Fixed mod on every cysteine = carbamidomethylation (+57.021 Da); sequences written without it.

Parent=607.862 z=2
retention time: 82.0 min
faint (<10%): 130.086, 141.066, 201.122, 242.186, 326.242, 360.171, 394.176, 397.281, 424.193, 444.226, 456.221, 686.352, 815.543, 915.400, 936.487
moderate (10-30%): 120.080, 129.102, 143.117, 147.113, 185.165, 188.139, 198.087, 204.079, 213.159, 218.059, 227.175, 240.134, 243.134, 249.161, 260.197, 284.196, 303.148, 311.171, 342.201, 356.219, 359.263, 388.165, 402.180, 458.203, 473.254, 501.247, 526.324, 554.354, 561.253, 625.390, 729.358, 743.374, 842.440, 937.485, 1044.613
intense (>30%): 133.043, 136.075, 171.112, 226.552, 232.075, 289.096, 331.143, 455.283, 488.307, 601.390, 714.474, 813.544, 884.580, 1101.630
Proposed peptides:
1. IGCAVIIEVLK (99%)
Chemical formula: C55H99N13O15S
Share of listed intensity explained: 73%
Backbone bonds with an ion: 10 of 10
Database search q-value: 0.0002
Peak identities:
129.102,y1-H2O
130.086,y1-NH3
133.043,imm(C(cam))
143.117,a2
147.113,y1
171.112,b2
185.165,int(VI-CO)
204.079,int(CA-CO)
213.159,int(VI)
218.059,int(GC)
227.175,int(II)
232.075,int(CA)
242.186,y2-H2O
243.134,int(IE)
260.197,y2
284.196,int(AVI)
289.096,int(GCA)
303.148,a3
326.242,int(VII)
331.143,b3
342.201,int(IEV)
356.219,int(IIE)
359.263,y3
388.165,int(GCAV)
397.281,int(AVII)
402.180,b4
444.226,int(CAVI)
455.283,int(VIIE)
473.254,a5
488.307,y4
501.247,b5
601.390,y5
714.474,y6
813.544,y7
884.580,y8
1044.613,y9
1101.630,y10

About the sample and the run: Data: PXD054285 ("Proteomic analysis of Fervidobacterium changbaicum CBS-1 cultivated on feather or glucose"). The sample analysed here came from Fervidobacterium changbaicum. Bead-beating protein extraction, short SDS-PAGE migration, single band excision, cysteine alkylation, trypsin digestion; Exploris 480 data-dependent acquisition, label-free spectral counting. Sample details: strain: CBS-1; genome: CP026721. Digestion was done with trypsin. Instrument = Orbitrap Exploris 480.